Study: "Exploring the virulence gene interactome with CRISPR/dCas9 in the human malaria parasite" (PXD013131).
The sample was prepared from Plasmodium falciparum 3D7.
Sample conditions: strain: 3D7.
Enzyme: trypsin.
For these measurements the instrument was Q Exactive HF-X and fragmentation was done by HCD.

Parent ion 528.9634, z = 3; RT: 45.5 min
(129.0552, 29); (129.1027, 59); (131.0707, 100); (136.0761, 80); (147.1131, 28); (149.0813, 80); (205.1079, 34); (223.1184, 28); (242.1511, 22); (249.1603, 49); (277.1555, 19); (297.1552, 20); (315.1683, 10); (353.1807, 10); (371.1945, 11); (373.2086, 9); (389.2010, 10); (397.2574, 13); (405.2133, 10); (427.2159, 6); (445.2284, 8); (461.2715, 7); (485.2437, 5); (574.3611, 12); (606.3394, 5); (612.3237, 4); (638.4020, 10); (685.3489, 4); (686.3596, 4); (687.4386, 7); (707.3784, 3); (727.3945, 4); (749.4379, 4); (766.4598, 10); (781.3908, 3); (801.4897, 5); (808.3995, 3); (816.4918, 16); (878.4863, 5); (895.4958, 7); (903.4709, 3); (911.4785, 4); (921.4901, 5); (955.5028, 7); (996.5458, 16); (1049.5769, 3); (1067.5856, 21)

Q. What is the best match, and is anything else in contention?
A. IQYLATEQIQHIK - secure, 99%

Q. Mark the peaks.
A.
- 129.10: y1-H2O
- 136.08: Imm-Y
- 147.11: y1
- 242.15: b2
- 353.18: int(EQI-H2O)
- 371.19: int(EQI)
- 397.26: y3
- 405.21: b3
- 638.40: y5
- 727.39: y12-H2O(2+)
- 749.44: y6-NH3
- 766.46: y6
- 878.49: y7-NH3
- 895.50: y7
- 996.55: y8
- 1049.58: y9-H2O
- 1067.59: y9

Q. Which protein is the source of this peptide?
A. Dihydrofolate synthase/folylpolyglutamate synthase (PF3D7_1324800, Q8IE69), residues 317 to 329.